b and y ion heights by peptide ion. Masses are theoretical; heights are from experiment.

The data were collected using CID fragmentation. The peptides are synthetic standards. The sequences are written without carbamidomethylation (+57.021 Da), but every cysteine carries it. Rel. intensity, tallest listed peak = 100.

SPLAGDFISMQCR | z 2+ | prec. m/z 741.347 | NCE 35
(298.176,12) [b3]
(335.150,10) [y2]
(369.213,15) [b4]
(397.686,2) [y6²⁺]
(426.235,7) [b5]
(463.208,19) [y3]
(541.262,18) [b6]
(594.249,21) [y4]
(649.305,15) [y11²⁺]
(681.281,100) [y5]
(688.330,17) [b7]
(697.831,13) [y12²⁺]
(794.365,37) [y6]
(801.414,39) [b8]
(888.446,11) [b9]
(941.433,35) [y7]
(1019.487,7) [b10]
(1056.460,16) [y8]
(1113.482,69) [y9]
(1147.545,6) [b11]
(1184.519,32) [y10]
(1297.603,6) [y11]
(1307.576,3) [b12]

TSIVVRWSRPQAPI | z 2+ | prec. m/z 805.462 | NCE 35
(229.155,9) [y2]
(300.192,18) [y3]
(302.171,6) [b3]
(401.239,9) [b4]
(525.303,29) [y5]
(543.314,24) [b9²⁺]
(555.812,6) [y9²⁺]
(591.841,29) [b10²⁺]
(605.346,6) [y10²⁺]
(654.880,21) [y11²⁺]
(656.409,91) [b6]
(681.404,21) [y6]
(691.389,71) [b12²⁺]
(711.422,12) [y12²⁺]
(739.915,38) [b13²⁺]
(754.938,6) [y13²⁺]
(768.436,47) [y7]
(842.488,9) [b7]
(929.520,15) [b8]
(954.516,100) [y8]
(1085.621,50) [b9]

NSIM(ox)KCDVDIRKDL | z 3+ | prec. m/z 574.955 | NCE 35
(202.082,4) [b2]
(247.129,2) [y2]
(266.166,4) [y4²⁺]
(315.166,9) [b3]
(322.708,94) [y5²⁺]
(375.224,4) [y3]
(380.222,9) [y6²⁺]
(429.756,74) [y7²⁺]
(433.181,4) [b7²⁺]
(462.202,6) [b4]
(482.715,2) [b8²⁺]
(487.269,11) [y8²⁺]
(531.325,100) [y4]
(540.228,15) [b9²⁺]
(567.285,6) [y9²⁺]
(631.332,23) [y10²⁺]
(644.409,15) [y5]
(674.821,2) [b11²⁺]
(704.850,70) [y11²⁺]
(738.869,15) [b12²⁺]
(759.436,26) [y6]
(761.392,70) [y12²⁺]
(796.382,11) [b13²⁺]
(804.908,38) [y13²⁺]
(858.504,6) [y7]
(865.354,30) [b7]
(973.531,2) [y8]
(1079.450,13) [b9]

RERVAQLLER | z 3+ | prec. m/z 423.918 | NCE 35
(175.119,27) [y1]
(221.630,6) [b3²⁺]
(286.151,6) [b2]
(304.162,6) [y2]
(306.682,2) [b5²⁺]
(365.216,1) [y6²⁺]
(370.712,10) [b6²⁺]
(414.751,13) [y7²⁺]
(417.246,15) [y3]
(427.254,6) [b7²⁺]
(483.796,34) [b8²⁺]
(492.801,11) [y8²⁺]
(530.330,19) [y4]
(548.317,100) [b9²⁺]
(557.322,29) [y9²⁺]
(612.358,2) [b5]
(658.388,5) [y5]
(729.425,3) [y6]
(828.494,3) [y7]

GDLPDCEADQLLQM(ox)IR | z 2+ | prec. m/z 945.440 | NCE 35
(288.203,2) [y2]
(435.238,10) [y3]
(563.297,25) [y4]
(658.250,1) [b6]
(676.381,23) [y5]
(696.834,2) [y11²⁺]
(787.293,4) [b7]
(789.465,14) [y6]
(802.874,100) [y13²⁺]
(858.330,5) [b8]
(859.416,32) [y14²⁺]
(916.930,1) [y15²⁺]
(917.524,16) [y7]
(973.357,6) [b9]
(1032.551,14) [y8]
(1101.415,6) [b10]
(1103.588,15) [y9]
(1214.499,13) [b11]
(1232.630,6) [y10]
(1327.583,16) [b12]
(1392.661,6) [y11]
(1455.642,9) [b13]
(1507.688,2) [y12]
(1602.677,3) [b14]
(1604.741,3) [y13]
(1715.761,10) [b15]

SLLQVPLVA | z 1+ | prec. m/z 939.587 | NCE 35
(399.260,17) [y4]
(442.266,2) [b4]
(498.329,3) [y5]
(541.334,22) [b5]
(626.387,2) [y6]
(739.471,2) [y7]
(751.471,12) [b7]
(850.540,100) [b8]

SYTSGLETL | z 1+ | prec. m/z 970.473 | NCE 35
(362.192,1) [y3]
(475.276,2) [y4]
(496.204,3) [b5]
(532.298,5) [y5]
(609.288,23) [b6]
(619.330,18) [y6]
(720.377,100) [y7]
(738.330,48) [b7]
(839.378,59) [b8]

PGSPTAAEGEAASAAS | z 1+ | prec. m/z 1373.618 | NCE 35
(440.214,4) [b5]
(511.251,8) [b6]
(582.288,12) [b7]
(663.294,2) [y8]
(711.331,26) [b8]
(768.352,7) [b9]
(792.337,1) [y9]
(863.374,2) [y10]
(897.395,30) [b10]
(934.411,2) [y11]
(968.432,32) [b11]
(1039.469,54) [b12]
(1126.501,18) [b13]
(1132.512,16) [y13]
(1197.538,40) [b14]
(1219.544,6) [y14]
(1268.575,100) [b15]
(1276.565,1) [y15]

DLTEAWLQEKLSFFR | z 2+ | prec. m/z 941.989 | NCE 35
(322.187,7) [y2]
(330.166,4) [b3]
(459.209,4) [b4]
(469.256,16) [y3]
(527.788,2) [y8²⁺]
(530.246,15) [b5]
(556.288,62) [y4]
(584.330,8) [y9²⁺]
(664.348,3) [b11²⁺]
(669.372,58) [y5]
(677.369,31) [y10²⁺]
(707.864,3) [b12²⁺]
(712.888,57) [y11²⁺]
(716.325,30) [b6]
(777.409,32) [y12²⁺]
(781.398,4) [b13²⁺]
(797.467,71) [y6]
(827.933,58) [y13²⁺]
(829.409,37) [b7]
(854.933,5) [b14²⁺]
(884.475,81) [y14²⁺]
(926.509,59) [y7]
(957.468,5) [b8]
(1054.568,96) [y8]
(1086.510,18) [b9]
(1167.652,100) [y9]
(1214.605,5) [b10]
(1327.689,27) [b11]
(1353.731,63) [y10]
(1414.721,8) [b12]
(1424.769,21) [y11]
(1553.811,6) [y12]
(1561.790,1) [b13]
(1654.859,2) [y13]
(1708.858,3) [b14]

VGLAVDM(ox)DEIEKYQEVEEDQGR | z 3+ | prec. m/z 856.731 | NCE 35
(302.638,1) [y5²⁺]
(341.218,10) [b4]
(360.199,11) [y3]
(367.159,2) [y6²⁺]
(416.693,4) [y7²⁺]
(440.287,10) [b5]
(475.226,11) [y4]
(481.215,4) [y8²⁺]
(545.244,4) [y9²⁺]
(555.314,8) [b6]
(604.269,21) [y5]
(626.776,7) [y10²⁺]
(658.824,8) [b12²⁺]
(690.823,20) [y11²⁺]
(702.349,13) [b7]
(733.311,46) [y6]
(740.355,17) [b13²⁺]
(755.344,23) [y12²⁺]
(804.385,55) [b14²⁺]
(811.886,29) [y13²⁺]
(817.376,17) [b8]
(832.380,39) [y7]
(868.906,11) [b15²⁺]
(876.408,10) [y14²⁺]
(918.440,14) [b16²⁺]
(933.921,15) [y15²⁺]
(946.419,10) [b9]
(961.422,31) [y8]
(982.961,10) [b17²⁺]
(1007.439,35) [y16²⁺]
(1047.483,14) [b18²⁺]
(1059.503,13) [b10]
(1064.952,100) [y17²⁺]
(1089.481,14) [y9]
(1104.996,20) [b19²⁺]
(1114.487,74) [y18²⁺]
(1150.005,65) [y19²⁺]
(1169.026,17) [b20²⁺]
(1188.545,18) [b11]
(1197.536,10) [b21²⁺]
(1206.547,6) [y20²⁺]
(1235.058,7) [y21²⁺]
(1252.544,11) [y10]
(1316.640,6) [b12]
(1380.639,2) [y11]
(1479.704,4) [b13]
(1509.682,4) [y12]
(1607.762,1) [b14]

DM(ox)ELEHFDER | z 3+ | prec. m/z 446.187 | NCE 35
(175.119,7) [y1]
(263.070,16) [b2]
(283.632,2) [y4²⁺]
(304.162,37) [y2]
(352.162,13) [y5²⁺]
(386.153,13) [b6²⁺]
(392.112,10) [b3]
(416.683,12) [y6²⁺]
(419.188,100) [y3]
(459.687,2) [b7²⁺]
(473.225,61) [y7²⁺]
(505.196,4) [b4]
(517.200,28) [b8²⁺]
(537.746,76) [y8²⁺]
(566.257,12) [y4]
(581.721,2) [b9²⁺]
(611.264,5) [y9²⁺]
(634.239,2) [b5]
(703.316,2) [y5]
(771.298,12) [b6]

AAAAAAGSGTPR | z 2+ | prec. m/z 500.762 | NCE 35
(175.119,4) [y1]
(214.119,9) [b3]
(272.172,54) [y2]
(285.156,18) [b4]
(323.169,2) [y7²⁺]
(356.193,51) [b5]
(373.219,34) [y3]
(394.206,4) [y9²⁺]
(427.230,85) [b6]
(429.725,12) [y10²⁺]
(430.241,57) [y4]
(465.244,15) [y11²⁺]
(484.251,53) [b7]
(517.273,24) [y5]
(571.283,29) [b8]
(574.294,100) [y6]
(628.305,24) [b9]
(645.331,59) [y7]
(716.369,27) [y8]
(729.353,49) [b10]
(787.406,9) [y9]
(826.405,2) [b11]
(858.443,3) [y10]

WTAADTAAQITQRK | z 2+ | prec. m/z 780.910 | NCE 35
(288.134,7) [b2]
(303.214,10) [y2]
(359.171,12) [b3]
(422.754,2) [y7²⁺]
(430.208,10) [b4]
(431.272,15) [y3]
(458.272,3) [y8²⁺]
(508.796,18) [y9²⁺]
(532.320,63) [y4]
(545.235,15) [b5]
(566.309,12) [y10²⁺]
(601.828,20) [y11²⁺]
(637.347,79) [y12²⁺]
(645.404,44) [y5]
(646.283,21) [b6]
(687.870,58) [y13²⁺]
(707.857,22) [b13²⁺]
(717.320,37) [b7]
(773.463,19) [y6]
(788.357,3) [b8]
(844.500,80) [y7]
(915.537,52) [y8]
(916.416,30) [b9]
(1016.585,100) [y9]
(1029.500,11) [b10]
(1130.548,3) [b11]
(1131.612,53) [y10]
(1202.649,27) [y11]
(1258.606,3) [b12]
(1273.686,31) [y12]
(1374.734,3) [y13]
(1414.707,8) [b13]

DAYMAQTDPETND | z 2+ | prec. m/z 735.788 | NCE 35
(248.088,6) [y2]
(349.135,12) [y3]
(350.135,22) [b3]
(478.178,1) [y4]
(481.175,18) [b4]
(552.212,47) [b5]
(575.231,100) [y5]
(680.271,48) [b6]
(690.258,42) [y6]
(781.319,44) [b7]
(791.305,54) [y7]
(896.345,90) [b8]
(919.364,52) [y8]
(990.401,34) [y9]
(993.398,1) [b9]
(1121.442,12) [y10]
(1122.441,26) [b10]
(1223.489,14) [b11]